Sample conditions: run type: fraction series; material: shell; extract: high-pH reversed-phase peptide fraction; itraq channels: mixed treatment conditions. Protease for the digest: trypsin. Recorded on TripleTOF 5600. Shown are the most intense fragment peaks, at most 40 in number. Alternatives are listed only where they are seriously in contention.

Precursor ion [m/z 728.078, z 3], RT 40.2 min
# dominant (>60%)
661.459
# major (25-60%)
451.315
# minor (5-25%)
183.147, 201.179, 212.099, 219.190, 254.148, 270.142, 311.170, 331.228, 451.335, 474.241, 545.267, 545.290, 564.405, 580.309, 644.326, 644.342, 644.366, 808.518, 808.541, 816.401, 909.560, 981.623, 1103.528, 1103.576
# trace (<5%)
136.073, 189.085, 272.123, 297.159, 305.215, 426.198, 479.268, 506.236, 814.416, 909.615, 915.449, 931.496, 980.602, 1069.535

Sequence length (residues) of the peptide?
Residues: 18.

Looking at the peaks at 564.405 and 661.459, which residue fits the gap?
The observed gap, 97.054, agrees with the residue mass of proline (P), 97.053.

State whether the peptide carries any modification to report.
Yes. Present: an iTRAQ 8-plex tag on K18.

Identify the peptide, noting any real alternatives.
TSVPNVYAVGDVATFPLK(+304.21)
How sure: 99%
Runners-up: none close

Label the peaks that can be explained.
451.315: y1
564.405: y2
661.459: y3
331.228: y3++
808.518: y4
909.560: y5
980.602: y6
189.085: b2
931.496: b9
1103.528: b11
270.142: b3-H2O
580.309: b6-H2O
814.416: b8-H2O
272.123: VGD internal
311.170: VPN internal
545.267: PNVYA internal
136.073: immonium Y

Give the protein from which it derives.
monodehydroascorbate reductase (NADH) (Ahy_A02g005596, A0A445E7N6), residues 286 to 303.